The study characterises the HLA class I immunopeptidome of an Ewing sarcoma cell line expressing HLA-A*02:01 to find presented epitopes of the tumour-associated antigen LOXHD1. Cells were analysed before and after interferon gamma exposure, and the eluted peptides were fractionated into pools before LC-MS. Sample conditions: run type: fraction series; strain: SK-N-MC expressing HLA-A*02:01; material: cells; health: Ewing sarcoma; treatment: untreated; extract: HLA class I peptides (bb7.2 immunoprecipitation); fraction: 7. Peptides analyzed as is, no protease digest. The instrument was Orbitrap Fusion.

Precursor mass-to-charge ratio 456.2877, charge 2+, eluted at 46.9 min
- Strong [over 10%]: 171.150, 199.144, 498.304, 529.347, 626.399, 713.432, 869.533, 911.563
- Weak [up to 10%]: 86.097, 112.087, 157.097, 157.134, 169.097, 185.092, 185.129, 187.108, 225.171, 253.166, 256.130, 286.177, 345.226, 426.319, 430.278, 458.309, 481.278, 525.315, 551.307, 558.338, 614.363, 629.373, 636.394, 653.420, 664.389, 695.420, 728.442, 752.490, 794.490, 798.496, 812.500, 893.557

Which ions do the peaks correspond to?
86.097,immonium L/I
112.087,immonium R-17
157.097,int. SP-28
157.134,int. AL-28
169.097,int. PA
171.150,a2
185.092,int. SP
185.129,int. AL
187.108,int. VS
199.144,b2
256.130,int. SPA
286.177,b3
345.226,y3
458.309,y4
529.347,y5
626.399,y6
695.420,y7-18
713.432,y7
794.490,b8
812.500,y8
911.563,precursor

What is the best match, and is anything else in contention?
* VVSPALRAV | 99%

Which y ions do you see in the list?
y3, y4, y5, y6, y7 and y8.

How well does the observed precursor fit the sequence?
The m/z should be 456.2873 in theory, so the error is +0.9 ppm.

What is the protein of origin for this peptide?
Importin subunit alpha-5 (KPNA1, P52294), residues 312 to 320 (not unique: other genes encoding it, 1).

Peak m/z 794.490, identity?
The peak at m/z 794.490 is the ion b8, which here means the first 8 residues (VVSPALRA), charge 1+.